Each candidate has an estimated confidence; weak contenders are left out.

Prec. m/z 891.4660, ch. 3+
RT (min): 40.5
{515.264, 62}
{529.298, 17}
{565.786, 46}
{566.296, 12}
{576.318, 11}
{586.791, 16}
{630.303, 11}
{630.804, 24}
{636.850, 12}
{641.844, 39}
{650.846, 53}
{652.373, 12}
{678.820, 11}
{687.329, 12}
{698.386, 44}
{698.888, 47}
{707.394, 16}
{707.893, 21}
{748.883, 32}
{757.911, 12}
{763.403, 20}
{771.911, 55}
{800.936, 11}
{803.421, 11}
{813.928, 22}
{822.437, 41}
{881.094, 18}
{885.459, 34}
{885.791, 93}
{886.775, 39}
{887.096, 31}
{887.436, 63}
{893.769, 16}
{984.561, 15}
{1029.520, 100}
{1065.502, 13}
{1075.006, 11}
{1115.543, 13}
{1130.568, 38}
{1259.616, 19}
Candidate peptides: {"KVMVGAIDVATNTIETPEEVADTLR": 0.90}
Calculated mass: 2671.3738 Da; Bonds covered: 6 of 24; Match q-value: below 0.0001; Neutral mass: 2671.376 Da
Identified fragments:
m/z 803.421: y7
m/z 1029.520: y9 +PE
m/z 515.264: y9^2
m/z 1130.568: y10 +T
m/z 565.786: y10^2
m/z 1259.616: y11 +E
m/z 630.303: y11^2
m/z 984.561: b10
m/z 650.846: b13^2 +TNT
m/z 707.394: b14^2 +I
m/z 771.911: b15^2 +E
m/z 822.437: b16^2 +T
m/z 641.844: b13-H2O^2
m/z 698.386: b14-H2O^2
m/z 698.888: b14-NH3^2
m/z 763.403: b15-NH3^2
m/z 813.928: b16-NH3^2
m/z 885.459: parent-H2O^3
m/z 885.791: parent-NH3^3
m/z 707.893: b14^2+i

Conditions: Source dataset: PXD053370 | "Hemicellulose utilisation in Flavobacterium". The analysed material came from Flavobacterium sp. F52. The sample: strain: DSM2064 (UW101); material: whole cells; medium: minimal A medium with xyloglucan. Enzyme: trypsin. Spectra were acquired on Orbitrap Fusion.